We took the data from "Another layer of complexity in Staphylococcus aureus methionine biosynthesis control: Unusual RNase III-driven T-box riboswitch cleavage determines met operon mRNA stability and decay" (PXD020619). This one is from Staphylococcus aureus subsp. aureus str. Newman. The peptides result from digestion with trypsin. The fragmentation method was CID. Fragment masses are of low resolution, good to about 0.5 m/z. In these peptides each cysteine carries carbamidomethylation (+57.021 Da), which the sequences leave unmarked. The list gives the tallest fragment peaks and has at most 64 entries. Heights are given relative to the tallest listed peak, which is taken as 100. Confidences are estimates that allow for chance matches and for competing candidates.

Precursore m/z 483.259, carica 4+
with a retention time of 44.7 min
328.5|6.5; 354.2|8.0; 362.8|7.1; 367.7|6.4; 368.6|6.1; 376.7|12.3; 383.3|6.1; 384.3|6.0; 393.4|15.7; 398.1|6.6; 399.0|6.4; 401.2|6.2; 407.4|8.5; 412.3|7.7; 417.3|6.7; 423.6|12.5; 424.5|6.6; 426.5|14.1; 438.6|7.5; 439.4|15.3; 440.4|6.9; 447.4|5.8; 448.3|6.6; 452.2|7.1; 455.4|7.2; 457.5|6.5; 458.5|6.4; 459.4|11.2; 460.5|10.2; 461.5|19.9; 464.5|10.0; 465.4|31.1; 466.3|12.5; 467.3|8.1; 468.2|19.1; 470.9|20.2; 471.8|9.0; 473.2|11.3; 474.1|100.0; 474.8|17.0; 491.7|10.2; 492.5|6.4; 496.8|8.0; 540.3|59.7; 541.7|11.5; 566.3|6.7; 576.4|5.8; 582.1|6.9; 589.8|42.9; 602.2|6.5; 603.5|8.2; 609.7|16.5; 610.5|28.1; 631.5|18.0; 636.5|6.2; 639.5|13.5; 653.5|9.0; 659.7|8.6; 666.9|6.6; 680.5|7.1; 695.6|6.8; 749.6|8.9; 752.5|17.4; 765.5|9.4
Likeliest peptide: TSHITIVVSDGK[Label:13C(6)15N(2)]EEAK[Label:13C(6)15N(2)]EA
ID confidence: 55%
Other possibilities: none of these (45%)
Observed mass: 1929.007 Da
Identified fragments: 540.3 is b5 or y10++; 589.8 is y11++; 752.5 is b7; 439.4 is b4; 426.5 is y4 or b8++; 639.5 is y12++; 653.5 is b6